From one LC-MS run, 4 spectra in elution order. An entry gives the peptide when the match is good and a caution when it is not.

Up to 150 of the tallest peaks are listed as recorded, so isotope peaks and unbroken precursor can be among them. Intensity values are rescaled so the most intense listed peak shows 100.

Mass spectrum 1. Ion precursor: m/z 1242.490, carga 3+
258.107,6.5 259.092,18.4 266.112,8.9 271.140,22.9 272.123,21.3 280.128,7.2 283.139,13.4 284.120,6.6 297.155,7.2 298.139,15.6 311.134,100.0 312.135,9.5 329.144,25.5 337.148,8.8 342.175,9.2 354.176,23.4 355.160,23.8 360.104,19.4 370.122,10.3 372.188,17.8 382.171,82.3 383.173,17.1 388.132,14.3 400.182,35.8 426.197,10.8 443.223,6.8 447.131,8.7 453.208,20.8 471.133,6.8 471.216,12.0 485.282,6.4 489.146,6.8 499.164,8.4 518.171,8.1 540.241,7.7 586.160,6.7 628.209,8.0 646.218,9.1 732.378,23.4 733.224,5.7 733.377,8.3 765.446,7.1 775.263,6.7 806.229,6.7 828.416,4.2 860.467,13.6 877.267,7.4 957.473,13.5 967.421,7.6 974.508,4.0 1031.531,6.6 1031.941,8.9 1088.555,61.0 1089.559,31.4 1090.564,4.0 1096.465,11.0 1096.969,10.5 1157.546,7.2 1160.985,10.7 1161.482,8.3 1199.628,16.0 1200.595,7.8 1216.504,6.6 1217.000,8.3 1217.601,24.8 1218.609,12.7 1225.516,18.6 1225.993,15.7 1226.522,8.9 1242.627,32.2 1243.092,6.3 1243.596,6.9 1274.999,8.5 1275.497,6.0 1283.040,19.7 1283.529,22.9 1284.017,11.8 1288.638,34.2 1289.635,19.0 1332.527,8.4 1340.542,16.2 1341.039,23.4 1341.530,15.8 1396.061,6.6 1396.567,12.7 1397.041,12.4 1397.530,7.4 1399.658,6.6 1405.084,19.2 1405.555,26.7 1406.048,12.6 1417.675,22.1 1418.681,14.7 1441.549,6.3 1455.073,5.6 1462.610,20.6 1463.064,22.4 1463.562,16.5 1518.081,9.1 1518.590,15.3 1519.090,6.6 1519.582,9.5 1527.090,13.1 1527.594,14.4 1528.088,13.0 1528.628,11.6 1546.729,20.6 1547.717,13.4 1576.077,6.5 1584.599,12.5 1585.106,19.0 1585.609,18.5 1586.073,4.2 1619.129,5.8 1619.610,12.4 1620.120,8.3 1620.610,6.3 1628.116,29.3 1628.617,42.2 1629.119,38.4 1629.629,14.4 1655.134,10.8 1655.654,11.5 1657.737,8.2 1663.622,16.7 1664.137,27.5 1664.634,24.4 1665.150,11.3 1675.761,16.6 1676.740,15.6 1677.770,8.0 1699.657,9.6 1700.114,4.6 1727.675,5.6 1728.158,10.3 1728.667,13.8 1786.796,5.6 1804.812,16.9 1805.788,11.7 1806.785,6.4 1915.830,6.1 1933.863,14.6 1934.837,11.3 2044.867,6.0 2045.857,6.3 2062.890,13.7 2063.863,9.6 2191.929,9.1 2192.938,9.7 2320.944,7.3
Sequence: EAAGAASDEDEDDEEEEEEEEEAEGGNKKLDDEL, probability 0.75 / another sequence or form, probability 0.25
Annotation: 311.13 = b(4)-H2O; 382.17 = b(5)-H2O; 1088.56 = y(10); 1628.62 = y(28)(2+) iso1; 1629.12 = y(28)(2+) iso2; 400.18 = b(5); 1288.64 = y(12); 1089.56 = y(10) iso1; 1628.12 = y(28)(2+); 1664.14 = y(29)(2+) iso1; 329.14 = b(4); 1217.60 = y(11); 1664.63 = y(29)(2+) iso2; 732.38 = y(6); 1341.04 = y(23)(2+) iso1; 271.14 = AAGA internal; 1417.68 = y(13); 272.12 = b(3); 453.21 = b(6)-H2O; 1546.73 = y(14); 1283.04 = y(22)(2+); 360.10 = DED internal; 1405.08 = y(24)(2+); 1289.64 = y(12) iso1; 1585.11 = y(27)(2+) iso1; 1225.52 = y(21)(2+); 1585.61 = y(27)(2+) iso2; 259.09 = EE internal; 372.19 = a(5); 383.17 = b(5)-H2O iso1; 1804.81 = y(16); 1663.62 = y(29)(2+); 1675.76 = y(15); 1340.54 = y(23)(2+); 1341.53 = y(23)(2+) iso2; 1518.59 = y(26)-H2O(2+) iso1; 1418.68 = y(13) iso1; 1933.86 = y(17); 1527.59 = y(26)(2+) iso1; 1629.63 = y(28)(2+) iso3; 388.13 = EEE internal; 2062.89 = y(18); 860.47 = y(7); 957.47 = y(8)-NH3; 1527.09 = y(26)(2+); 1528.09 = y(26)(2+) iso2; 1218.61 = y(11) iso1; 1396.57 = y(24)-NH3(2+); 1584.60 = y(27)(2+); 1619.61 = y(28)-NH3(2+); 471.22 = b(6); 1096.47 = y(19)(2+); 1655.13 = y(29)-NH3(2+); 1160.99 = y(20)(2+); 1096.97 = y(19)(2+) iso1; 370.12 = EEE-H2O internal; 2192.94 = y(19) iso1; 1519.58 = y(26)-H2O(2+) iso3; 312.14 = b(4)-H2O iso1; 1518.08 = y(26)-H2O(2+); 2191.93 = y(19); 1031.94 = y(18)(2+); 1620.12 = y(28)-NH3(2+) iso1; 733.38 = y(6) iso1; 1161.48 = y(20)(2+) iso1; 1217.00 = y(21)-H2O(2+) iso1; 1657.74 = y(15)-H2O; 1200.60 = y(11)-NH3; 540.24 = b(7)-H2O; 967.42 = y(17)(2+); 2320.94 = y(20); 489.15 = DEDE internal; 443.22 = a(6); 1031.53 = y(9); 1396.06 = y(24)-H2O(2+); 1519.09 = y(26)-H2O(2+) iso2; 1399.66 = y(13)-H2O; 1216.50 = y(21)-H2O(2+); 258.11 = AEG internal; 1576.08 = y(27)-NH3(2+); 2045.86 = y(18)-H2O iso1; 1620.61 = y(28)-NH3(2+) iso2; 1915.83 = y(17)-H2O; 2044.87 = y(18)-H2O; 1619.13 = y(28)-H2O(2+); 1786.80 = y(16)-H2O; 1727.68 = y(31)(2+); 974.51 = y(8); 1090.56 = y(10) iso2

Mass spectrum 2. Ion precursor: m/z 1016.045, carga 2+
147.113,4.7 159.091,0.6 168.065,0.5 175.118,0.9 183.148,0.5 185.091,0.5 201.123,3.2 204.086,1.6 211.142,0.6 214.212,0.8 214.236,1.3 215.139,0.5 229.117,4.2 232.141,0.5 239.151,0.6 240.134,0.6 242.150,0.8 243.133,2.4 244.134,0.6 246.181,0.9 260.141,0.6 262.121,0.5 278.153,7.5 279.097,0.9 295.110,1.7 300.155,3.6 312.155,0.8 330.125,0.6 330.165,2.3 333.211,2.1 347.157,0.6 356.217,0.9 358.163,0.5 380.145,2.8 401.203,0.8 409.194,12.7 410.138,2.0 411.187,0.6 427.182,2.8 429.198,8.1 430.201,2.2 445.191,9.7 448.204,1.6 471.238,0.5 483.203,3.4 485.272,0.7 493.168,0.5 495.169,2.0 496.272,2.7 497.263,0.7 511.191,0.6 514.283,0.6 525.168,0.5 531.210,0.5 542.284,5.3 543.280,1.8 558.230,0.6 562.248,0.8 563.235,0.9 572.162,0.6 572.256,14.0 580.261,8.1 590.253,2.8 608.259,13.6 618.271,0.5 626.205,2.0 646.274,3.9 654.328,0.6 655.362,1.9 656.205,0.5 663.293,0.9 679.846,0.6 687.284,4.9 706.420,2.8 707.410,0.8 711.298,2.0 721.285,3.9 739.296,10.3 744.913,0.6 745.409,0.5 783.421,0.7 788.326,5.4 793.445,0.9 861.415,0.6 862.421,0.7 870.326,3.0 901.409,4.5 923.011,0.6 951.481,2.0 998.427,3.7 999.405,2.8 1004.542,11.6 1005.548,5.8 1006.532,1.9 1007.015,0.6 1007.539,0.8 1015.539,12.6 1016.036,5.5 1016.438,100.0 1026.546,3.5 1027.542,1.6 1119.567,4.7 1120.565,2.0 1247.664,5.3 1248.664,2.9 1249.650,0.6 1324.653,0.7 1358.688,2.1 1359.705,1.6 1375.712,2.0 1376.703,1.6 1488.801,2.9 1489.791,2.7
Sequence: ADLEILQKDPNSPLYSVK with an M+1 precursor, probability 0.99
Share of listed intensity explained: 28%
Annotation: 1015.54 = precursor(2+); 1004.54 = y(9); 429.20 = b(4); 1005.55 = y(9) iso1; 1016.04 = precursor(2+) iso1; 542.28 = b(5); 1247.66 = y(11); 1119.57 = y(10); 147.11 = y(1); 300.16 = b(3); 1026.55 = b(9); 1488.80 = y(13); 1248.66 = y(11) iso1; 706.42 = y(6); 496.27 = y(4); 430.20 = b(4) iso1; 333.21 = y(3); 1358.69 = y(12)-NH3; 1120.57 = y(10) iso1; 1375.71 = y(12); 1006.53 = precursor-H2O(2+); 655.36 = b(6); 1027.54 = b(9) iso1; 356.22 = LEI internal; 246.18 = y(2); 793.45 = y(7); 401.20 = a(4); 783.42 = b(7); 485.27 = LQKD internal; 1007.02 = precursor-NH3(2+); 411.19 = b(4)-H2O; 514.28 = a(5); 679.85 = y(12)-NH3(2+); 654.33 = b(12)-NH3(2+); 744.91 = y(13)(2+); 745.41 = y(13)(2+) iso1; 358.16 = DLE internal

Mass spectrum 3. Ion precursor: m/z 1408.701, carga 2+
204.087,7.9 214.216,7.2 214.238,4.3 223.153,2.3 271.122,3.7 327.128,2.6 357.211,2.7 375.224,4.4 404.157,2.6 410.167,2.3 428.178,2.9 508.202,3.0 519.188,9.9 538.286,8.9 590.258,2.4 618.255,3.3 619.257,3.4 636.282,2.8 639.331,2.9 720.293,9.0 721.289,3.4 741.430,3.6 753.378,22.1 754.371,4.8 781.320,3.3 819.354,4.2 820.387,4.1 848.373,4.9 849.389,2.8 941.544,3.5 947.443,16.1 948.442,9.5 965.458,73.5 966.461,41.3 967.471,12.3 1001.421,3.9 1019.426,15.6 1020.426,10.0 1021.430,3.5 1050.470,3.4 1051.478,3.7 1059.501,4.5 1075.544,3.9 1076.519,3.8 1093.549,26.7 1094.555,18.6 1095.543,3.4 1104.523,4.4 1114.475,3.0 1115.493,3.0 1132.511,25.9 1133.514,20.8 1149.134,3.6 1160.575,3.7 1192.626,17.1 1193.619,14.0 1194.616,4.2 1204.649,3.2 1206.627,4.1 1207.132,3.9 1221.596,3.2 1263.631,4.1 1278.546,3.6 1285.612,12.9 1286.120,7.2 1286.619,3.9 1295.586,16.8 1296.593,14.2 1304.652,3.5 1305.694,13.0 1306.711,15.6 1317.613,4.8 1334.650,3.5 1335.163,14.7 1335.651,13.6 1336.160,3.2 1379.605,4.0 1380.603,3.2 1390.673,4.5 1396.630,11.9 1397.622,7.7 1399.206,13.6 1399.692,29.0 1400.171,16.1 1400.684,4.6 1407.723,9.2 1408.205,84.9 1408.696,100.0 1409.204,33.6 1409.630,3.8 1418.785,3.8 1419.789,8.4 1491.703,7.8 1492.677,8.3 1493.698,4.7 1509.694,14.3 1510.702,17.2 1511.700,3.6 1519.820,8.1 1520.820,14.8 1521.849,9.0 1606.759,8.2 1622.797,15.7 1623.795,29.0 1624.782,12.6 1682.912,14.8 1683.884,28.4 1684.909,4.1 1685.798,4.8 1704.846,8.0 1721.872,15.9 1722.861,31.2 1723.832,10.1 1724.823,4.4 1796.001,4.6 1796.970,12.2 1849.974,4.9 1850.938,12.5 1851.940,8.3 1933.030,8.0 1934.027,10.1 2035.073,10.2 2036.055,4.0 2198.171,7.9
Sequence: C(cam)KDDVYTHLYTLIVKPDNTYEVK with an M+2 precursor, probability 0.99
Share of listed intensity explained: 54%
Annotation: 965.46 = y(8); 966.46 = y(8) iso1; 1722.86 = b(14) iso1; 1623.80 = b(13) iso1; 1093.55 = y(9); 1132.51 = b(9); 753.38 = y(6); 1133.51 = b(9) iso1; 1094.56 = y(9) iso1; 1510.70 = b(12) iso1; 1192.63 = y(10); 1295.59 = b(10); 947.44 = y(8)-H2O; 1721.87 = b(14); 1622.80 = b(13); 1019.43 = b(8); 1520.82 = y(13) iso1; 1682.91 = y(14); 1335.16 = b(22)(2+) iso1; 1509.69 = b(12); 1296.59 = b(10) iso1; 1399.21 = precursor-NH3(2+); 1305.69 = y(11); 967.47 = y(8) iso2; 1396.63 = b(11); 1934.03 = y(16) iso1; 1020.43 = b(8) iso1; 519.19 = b(4); 948.44 = y(8)-H2O iso1; 538.29 = y(4); 1419.79 = y(12) iso1; 1492.68 = b(12)-NH3; 1519.82 = y(13); 1933.03 = y(16); 1704.85 = b(14)-NH3; 1491.70 = b(12)-H2O; 1397.62 = b(11) iso1; 1849.97 = b(15); 1796.00 = y(15); 375.22 = y(3); 1263.63 = y(21)(2+); 1379.61 = b(11)-NH3; 1075.54 = y(9)-H2O; 1001.42 = b(8)-H2O; 1418.79 = y(12); 1076.52 = y(9)-NH3; 271.12 = b(2)-H2O; 1511.70 = b(12) iso2; 1278.55 = b(10)-NH3; 1021.43 = b(8) iso2; 1334.65 = b(22)(2+); 619.26 = b(5) iso1; 781.32 = b(6); 618.26 = b(5); 1380.60 = b(11)-NH3 iso1; 508.20 = NTYE internal; 1115.49 = b(9)-NH3; 639.33 = y(5); 428.18 = PDNT internal; 357.21 = y(3)-H2O; 404.16 = b(3); 327.13 = PDN internal; 590.26 = a(5)

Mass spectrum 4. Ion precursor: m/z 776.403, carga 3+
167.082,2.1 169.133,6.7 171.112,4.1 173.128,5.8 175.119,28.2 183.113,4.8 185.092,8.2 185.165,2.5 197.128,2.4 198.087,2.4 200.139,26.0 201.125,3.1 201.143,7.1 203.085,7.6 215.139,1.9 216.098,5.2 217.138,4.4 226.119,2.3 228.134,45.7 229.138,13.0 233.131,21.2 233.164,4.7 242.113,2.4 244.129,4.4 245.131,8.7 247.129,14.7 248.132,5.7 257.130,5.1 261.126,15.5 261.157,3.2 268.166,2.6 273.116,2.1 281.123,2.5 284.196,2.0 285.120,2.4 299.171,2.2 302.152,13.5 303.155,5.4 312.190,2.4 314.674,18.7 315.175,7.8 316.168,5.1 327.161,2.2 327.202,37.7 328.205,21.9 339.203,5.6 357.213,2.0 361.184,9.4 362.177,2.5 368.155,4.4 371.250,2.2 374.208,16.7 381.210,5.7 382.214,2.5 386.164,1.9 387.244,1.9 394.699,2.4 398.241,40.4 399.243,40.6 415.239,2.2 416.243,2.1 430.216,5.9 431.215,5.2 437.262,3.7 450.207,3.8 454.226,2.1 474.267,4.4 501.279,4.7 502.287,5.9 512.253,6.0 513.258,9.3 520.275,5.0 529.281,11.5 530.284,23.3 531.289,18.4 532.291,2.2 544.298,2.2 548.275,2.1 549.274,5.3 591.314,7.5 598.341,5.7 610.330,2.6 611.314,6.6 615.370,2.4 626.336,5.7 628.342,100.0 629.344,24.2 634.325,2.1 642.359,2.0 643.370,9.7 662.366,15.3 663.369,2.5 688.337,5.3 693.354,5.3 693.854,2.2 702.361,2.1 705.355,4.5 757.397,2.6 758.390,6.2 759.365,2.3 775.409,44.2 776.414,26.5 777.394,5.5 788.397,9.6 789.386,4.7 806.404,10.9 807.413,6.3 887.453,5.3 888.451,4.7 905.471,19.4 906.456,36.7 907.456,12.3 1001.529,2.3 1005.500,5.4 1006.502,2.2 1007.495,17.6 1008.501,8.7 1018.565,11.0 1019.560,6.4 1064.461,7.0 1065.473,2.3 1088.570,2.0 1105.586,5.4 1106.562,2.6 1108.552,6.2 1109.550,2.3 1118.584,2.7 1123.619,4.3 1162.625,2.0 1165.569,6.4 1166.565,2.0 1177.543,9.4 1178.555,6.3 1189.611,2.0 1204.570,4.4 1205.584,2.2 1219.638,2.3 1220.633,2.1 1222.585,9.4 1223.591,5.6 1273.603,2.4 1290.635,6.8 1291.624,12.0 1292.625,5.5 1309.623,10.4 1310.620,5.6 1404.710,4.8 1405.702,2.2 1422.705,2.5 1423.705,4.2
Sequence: KDLYANIVISGGSTMFPGIADR with an M+2 precursor, probability 0.90
Share of listed intensity explained: 33%
Annotation: 628.34 = y(6); 398.24 = ANIV internal; 327.20 = NIV internal; 906.46 = y(8); 175.12 = y(1); 629.34 = y(6) iso1; 314.67 = y(6)(2+); 1007.50 = y(9); 302.15 = FPG internal; 907.46 = y(8) iso1; 361.18 = y(3); 1008.50 = y(9) iso1; 315.18 = y(6)(2+) iso1; 591.31 = b(5); 611.31 = y(6)-NH3; 758.39 = y(7)-NH3; 339.20 = b(3)-H2O; 303.16 = FPG internal iso1; 520.28 = b(4); 705.36 = b(6); 474.27 = y(4); 244.13 = b(2); 757.40 = y(7)-H2O; 610.33 = y(6)-H2O; 268.17 = PGI internal; 226.12 = b(2)-H2O; 299.17 = ANI internal; 273.12 = y(2)-NH3; 357.21 = b(3)

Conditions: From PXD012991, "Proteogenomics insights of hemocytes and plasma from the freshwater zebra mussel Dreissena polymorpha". Sample source (organism): Dreissena polymorpha. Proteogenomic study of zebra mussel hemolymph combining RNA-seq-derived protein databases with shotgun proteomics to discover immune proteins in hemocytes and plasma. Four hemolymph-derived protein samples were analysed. Proteins run briefly into SDS-PAGE, excised as a single band, trypsin digested; peptides analysed by LC-MS/MS on a Q Exactive HF. The protein sample was treated with trypsin for digestion.